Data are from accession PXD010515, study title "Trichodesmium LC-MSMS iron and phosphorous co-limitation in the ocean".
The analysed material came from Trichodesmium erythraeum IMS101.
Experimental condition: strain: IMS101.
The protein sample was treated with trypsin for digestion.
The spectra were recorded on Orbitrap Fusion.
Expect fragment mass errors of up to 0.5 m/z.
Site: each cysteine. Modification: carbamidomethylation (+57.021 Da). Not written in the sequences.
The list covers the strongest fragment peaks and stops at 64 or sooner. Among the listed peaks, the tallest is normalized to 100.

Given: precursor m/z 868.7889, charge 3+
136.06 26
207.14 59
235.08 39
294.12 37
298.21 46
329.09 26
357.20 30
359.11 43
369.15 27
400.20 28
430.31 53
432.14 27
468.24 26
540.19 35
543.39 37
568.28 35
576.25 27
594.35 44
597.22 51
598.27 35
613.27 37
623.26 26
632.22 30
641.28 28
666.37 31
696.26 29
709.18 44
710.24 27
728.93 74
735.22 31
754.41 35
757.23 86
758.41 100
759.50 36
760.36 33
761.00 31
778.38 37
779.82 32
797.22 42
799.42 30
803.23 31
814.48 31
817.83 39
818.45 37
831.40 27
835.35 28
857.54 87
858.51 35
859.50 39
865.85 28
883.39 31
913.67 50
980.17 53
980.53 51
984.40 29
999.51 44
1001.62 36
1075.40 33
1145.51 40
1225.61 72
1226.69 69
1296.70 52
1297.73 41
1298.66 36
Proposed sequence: FSGGTYGM(+15.99)VVGHVAPEAAVGGTIALVK (probable)
Elemental formula: C117H186N30O35S
Intensity explained: 36%
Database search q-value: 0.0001
What each peak is:
136.06  imm(Y)
207.14  a2
235.08  b2
359.11  y3
430.31  y4
432.14  b5-H2O
543.39  y5
613.27  b6
758.41  y8
759.50  y8 isotope
803.23  b16++
857.54  y9
858.51  y9 isotope
865.85  b18-H2O++ or b18-NH3++
999.51  y11
1225.61  y13
1226.69  y13 isotope
1296.70  y14
1297.73  y14 isotope